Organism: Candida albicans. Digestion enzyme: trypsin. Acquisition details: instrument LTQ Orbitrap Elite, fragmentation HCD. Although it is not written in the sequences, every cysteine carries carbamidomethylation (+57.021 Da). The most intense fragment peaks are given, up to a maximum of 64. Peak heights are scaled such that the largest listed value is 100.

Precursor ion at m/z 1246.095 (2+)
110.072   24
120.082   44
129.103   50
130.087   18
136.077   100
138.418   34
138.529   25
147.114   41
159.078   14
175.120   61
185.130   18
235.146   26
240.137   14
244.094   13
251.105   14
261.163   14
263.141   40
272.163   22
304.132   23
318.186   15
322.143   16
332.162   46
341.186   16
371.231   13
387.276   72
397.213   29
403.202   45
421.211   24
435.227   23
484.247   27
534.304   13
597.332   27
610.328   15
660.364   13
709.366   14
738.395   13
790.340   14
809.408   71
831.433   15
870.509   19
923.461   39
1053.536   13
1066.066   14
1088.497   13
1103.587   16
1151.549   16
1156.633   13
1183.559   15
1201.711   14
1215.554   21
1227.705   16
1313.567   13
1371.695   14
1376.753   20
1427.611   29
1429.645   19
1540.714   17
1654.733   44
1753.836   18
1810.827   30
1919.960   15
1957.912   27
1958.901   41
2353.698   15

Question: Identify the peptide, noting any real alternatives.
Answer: VYSAIFGVNLDEMENPDLSSYK [near certain]

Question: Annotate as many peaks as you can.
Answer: 147.114 [y1]; 397.213 [y3]; 484.247 [y4]; 597.332 [y5]; 809.408 [y7]; 923.461 [y8]; 1183.559 [y10]; 1427.611 [y12]; 1540.714 [y13]; 1654.733 [y14]; 1753.836 [y15]; 1810.827 [y16]; 1957.912 [y17]; 263.141 [b2]; 421.211 [b4]; 534.304 [b5]; 738.395 [b7]; 129.103 [y1-H2O]; 130.087 [y1-NH3]; 332.162 [b3-H2O]; 403.202 [b4-H2O]; 235.146 [a2]; 159.078 [int SA]; 185.130 [int AI]; 244.094 [int EN]; 251.105 [int YS]; 261.163 [int IF]; 272.163 [int SAI]; 304.132 [int YSA-H2O]; 318.186 [int IFG]; 322.143 [int YSA]; 435.227 [int YSAI]; 120.082 [immonium F]; 136.077 [immonium Y]; 1958.901 [y17 iso1]

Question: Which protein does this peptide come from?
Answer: Phosphatidylserine decarboxylase proenzyme 1, mitochondrial (PSD1, Q5ABC5), residues 212 to 233.

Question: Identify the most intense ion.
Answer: m/z 136.077 is labelled immonium Y, which refers to the immonium ion of tyrosine.

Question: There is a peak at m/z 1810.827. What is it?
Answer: m/z 1810.827 is identified as y16, representing the last 16 residues (GVNLDEMENPDLSSYK), charge 1+.